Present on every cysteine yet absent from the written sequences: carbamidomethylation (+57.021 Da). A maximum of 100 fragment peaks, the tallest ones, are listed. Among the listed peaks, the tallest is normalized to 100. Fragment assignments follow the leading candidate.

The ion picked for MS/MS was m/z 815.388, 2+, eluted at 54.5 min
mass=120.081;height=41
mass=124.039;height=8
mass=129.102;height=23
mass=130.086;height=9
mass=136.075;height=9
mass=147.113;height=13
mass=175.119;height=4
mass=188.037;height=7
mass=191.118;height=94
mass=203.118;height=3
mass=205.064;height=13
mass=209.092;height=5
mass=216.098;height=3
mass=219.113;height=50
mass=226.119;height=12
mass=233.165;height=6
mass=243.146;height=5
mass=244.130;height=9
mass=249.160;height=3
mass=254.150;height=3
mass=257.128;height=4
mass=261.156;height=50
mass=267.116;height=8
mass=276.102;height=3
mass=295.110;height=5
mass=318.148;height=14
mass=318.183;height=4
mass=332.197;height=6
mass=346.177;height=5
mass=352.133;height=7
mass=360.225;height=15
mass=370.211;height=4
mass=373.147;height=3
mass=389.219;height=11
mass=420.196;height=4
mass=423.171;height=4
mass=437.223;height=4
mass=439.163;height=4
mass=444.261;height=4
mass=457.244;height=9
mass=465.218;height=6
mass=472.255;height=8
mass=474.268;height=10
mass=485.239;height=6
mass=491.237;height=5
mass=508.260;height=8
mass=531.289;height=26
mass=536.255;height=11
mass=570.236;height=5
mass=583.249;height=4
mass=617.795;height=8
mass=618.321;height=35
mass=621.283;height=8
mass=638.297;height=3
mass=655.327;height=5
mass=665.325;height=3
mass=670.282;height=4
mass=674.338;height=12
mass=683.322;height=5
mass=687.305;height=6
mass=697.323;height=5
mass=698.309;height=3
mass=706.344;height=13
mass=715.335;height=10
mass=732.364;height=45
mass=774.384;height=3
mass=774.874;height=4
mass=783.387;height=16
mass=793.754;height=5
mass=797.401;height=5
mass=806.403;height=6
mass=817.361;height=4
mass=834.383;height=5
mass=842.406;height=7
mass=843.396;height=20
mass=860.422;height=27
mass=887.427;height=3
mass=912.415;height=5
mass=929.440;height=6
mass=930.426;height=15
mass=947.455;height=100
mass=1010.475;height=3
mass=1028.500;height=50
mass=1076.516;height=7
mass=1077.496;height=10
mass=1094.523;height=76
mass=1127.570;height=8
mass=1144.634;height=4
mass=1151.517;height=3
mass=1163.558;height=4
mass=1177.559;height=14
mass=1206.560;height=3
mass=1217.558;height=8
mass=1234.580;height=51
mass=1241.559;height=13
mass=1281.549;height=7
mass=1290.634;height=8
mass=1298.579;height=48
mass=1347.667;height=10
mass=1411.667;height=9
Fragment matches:
147.113	y1 +K
261.156	y2 +N
360.225	y3 +V
474.268	y4 +N
531.289	y5 +G
618.321	y6 +S
732.364	y7 +N
860.422	y8 +Q
947.455	y9 +S
1094.523	y10 +F
1241.559	y11 +M(ox)
621.283	y11 2+
1298.579	y12 +G
1411.667	y13 +L
219.113	b2 +AF
332.197	b3 +L
389.219	b4 +G
536.255	b5 +M(ox)
683.322	b6 +F
129.102	y1-H2O
130.086	y1-NH3
243.146	y2-H2O
244.130	y2-NH3
457.244	y4-NH3
715.335	y7-NH3
842.406	y8-H2O
843.396	y8-NH3
929.440	y9-H2O
930.426	y9-NH3
1076.516	y10-H2O
1077.496	y10-NH3
1177.559	y11-CH4SO
1234.580	y12-CH4SO
1281.549	y12-NH3
1347.667	y13-CH4SO
472.255	b5-CH4SO
1206.560	b12-CH4SO
191.118	a2
508.260	a5
655.327	a6
783.387	p-CH4SO 2+
205.064	int GM(ox)
216.098	int SQ
267.116	int M(ox)F-CO
295.110	int M(ox)F
318.148	int LGM(ox)
318.183	int FLG
352.133	int GM(ox)F
373.147	int NSGN
439.163	int GM(ox)FS
465.218	int FLGM(ox)
120.081	imm(F)
Matches: {"AFLGM(ox)FSQNSGNVNK": 0.99}
PTMs: oxidation on M5; Elemental formula: C70H108N20O23S; Calculated monoisotopic mass: 1628.7617 Da; Intensity explained: 77%; Bond coverage: 13 of 14; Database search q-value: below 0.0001; Observed mass: 1628.761 Da

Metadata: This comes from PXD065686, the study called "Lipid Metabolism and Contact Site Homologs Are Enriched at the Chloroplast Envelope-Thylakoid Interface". The biological material was derived from Lathyrus oleraceus. Experimental condition: material: chloroplast membrane fraction; extract: sucrose gradient membrane fraction, in-gel tryptic digest. The digesting enzyme was trypsin. Instrument for these spectra: Orbitrap Eclipse.